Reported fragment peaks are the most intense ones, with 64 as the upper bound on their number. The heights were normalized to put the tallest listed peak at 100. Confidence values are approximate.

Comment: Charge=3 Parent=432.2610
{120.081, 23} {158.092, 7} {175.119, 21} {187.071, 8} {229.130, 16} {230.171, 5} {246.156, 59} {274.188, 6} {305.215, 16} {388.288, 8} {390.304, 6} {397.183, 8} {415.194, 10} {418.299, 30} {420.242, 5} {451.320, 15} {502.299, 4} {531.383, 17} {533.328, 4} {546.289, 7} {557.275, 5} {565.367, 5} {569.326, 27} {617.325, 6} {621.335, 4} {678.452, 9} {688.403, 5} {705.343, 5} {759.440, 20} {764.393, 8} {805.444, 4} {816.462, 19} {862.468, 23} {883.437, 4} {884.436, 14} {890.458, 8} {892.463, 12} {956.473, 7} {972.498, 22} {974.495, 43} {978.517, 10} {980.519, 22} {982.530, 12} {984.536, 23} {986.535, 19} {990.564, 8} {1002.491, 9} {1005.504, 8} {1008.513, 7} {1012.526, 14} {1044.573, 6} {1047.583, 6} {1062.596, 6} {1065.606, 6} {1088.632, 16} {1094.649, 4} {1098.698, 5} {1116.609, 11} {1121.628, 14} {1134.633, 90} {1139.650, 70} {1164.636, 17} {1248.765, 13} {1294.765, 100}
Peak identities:
1294.765,p
246.156,y2
418.299,b1
120.081,immonium F
175.119,y1
531.383,b2
305.215,tag ion
229.130,y2-NH3
678.452,b3
764.393,y6
158.092,y1-NH3
617.325,y5
390.304,a1
Matches: {"[TMTpro]-LLFEELAR": "high, 95%"}
Molecular formula: C54[13C]7H100N12[15N]2O16
Calculated monoisotopic mass: 1293.7617 Da
Error: -0.4 ppm
Bonds covered: 5 of 7
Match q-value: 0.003

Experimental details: Source organism: Rattus norvegicus. The protein sample was treated with trypsin for digestion. The spectra were recorded on Q Exactive HF.